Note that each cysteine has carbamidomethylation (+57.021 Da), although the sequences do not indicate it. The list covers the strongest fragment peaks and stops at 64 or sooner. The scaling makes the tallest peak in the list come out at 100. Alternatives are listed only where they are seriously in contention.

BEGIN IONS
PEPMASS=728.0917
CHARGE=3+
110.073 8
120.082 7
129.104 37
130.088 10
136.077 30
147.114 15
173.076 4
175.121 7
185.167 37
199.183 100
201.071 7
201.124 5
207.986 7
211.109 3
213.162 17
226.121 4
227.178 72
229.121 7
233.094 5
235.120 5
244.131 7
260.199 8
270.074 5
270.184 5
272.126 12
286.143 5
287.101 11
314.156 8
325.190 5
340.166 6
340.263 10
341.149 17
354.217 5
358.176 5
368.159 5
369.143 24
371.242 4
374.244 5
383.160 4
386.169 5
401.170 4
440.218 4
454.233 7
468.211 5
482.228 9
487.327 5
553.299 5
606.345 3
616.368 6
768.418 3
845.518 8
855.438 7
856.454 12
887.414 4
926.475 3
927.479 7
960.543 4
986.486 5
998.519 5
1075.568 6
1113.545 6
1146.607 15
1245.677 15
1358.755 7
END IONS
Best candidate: IIIVNN[Deamidated]GVIVADDTKENIIK - 70% / IIIVNNGVIVADDTKENIIK at M+1 - 15% / IIIVN[Deamidated]NGVIVADDTKENIIK - 10%
Measured neutral mass: 2181.253 Da
Marked peaks (first sequence): 129.104 y1-H2O; 130.088 y1-NH3; 147.114 y1; 185.167 IV-CO internal; 199.183 a2; 213.162 IV internal; 227.178 b2; 260.199 y2; 270.184 GVI internal; 272.126 N[Deamidated]GV internal; 286.143 VAD internal; 287.101 NN[Deamidated]G internal; 340.263 b3; 386.169 VNN[Deamidated]G internal; 401.170 VADD internal; 487.327 y4; 616.368 y5; 845.518 y7; 960.543 y8; 1075.568 y9; 1146.607 y10; 1245.677 y11; 1358.755 y12

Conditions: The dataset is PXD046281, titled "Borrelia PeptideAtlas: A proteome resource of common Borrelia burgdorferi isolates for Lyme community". Sampled organism(s): Borreliella burgdorferi. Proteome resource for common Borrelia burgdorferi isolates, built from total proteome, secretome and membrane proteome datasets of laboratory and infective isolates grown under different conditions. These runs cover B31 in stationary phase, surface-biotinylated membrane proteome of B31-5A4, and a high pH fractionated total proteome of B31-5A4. The sample: strain: B31; time: stationary phase; method: Q Exactive.